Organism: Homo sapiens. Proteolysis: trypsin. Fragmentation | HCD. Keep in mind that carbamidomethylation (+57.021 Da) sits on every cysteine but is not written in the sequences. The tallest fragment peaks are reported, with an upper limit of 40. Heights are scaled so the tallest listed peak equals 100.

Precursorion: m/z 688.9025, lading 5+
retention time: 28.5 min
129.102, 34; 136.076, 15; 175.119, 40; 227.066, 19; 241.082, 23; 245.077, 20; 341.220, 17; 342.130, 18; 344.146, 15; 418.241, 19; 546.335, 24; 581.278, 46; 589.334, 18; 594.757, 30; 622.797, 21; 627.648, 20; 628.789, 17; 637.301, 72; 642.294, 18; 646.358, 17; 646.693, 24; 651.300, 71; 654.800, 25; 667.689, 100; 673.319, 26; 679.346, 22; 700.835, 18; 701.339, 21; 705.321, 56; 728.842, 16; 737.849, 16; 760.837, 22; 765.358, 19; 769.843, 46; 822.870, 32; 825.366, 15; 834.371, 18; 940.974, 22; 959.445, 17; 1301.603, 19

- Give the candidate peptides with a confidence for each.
  1. WTHDKYQGDGIVEDEEETM[Oxidation]ENNEEKKDR - confident, 99%

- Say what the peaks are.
  175.119 is y1, 418.241 is y3, 546.335 is y4, 581.278 is y9 2+, 654.800 is y10 2+, 705.321 is y11 2+, 769.843 is y12 2+, 834.371 is y13 2+, 959.445 is b7, 594.757 is b10 2+, 1301.603 is b11, 651.300 is b11 2+, 700.835 is b12 2+, 765.358 is b13 2+, 822.870 is b14 2+, 622.797 is y10-CH4SO 2+, 673.319 is y11-CH4SO 2+, 760.837 is y12-H2O 2+, 825.366 is y13-H2O 2+, 642.294 is b11-H2O 2+, 227.066 is ED-H2O internal, 245.077 is ED internal, 344.146 is VED internal, 136.076 is imm(Y), 701.339 is b12 2+ isotope

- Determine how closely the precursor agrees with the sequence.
  The deviation from the calculated m/z of 688.9022 is +0.4 ppm.

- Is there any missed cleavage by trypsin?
  It contains 3, located after K5, K25 and K26.

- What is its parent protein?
  Bcl-2-associated transcription factor 1 (BCLAF1, Q9NYF8), residues 887 to 914.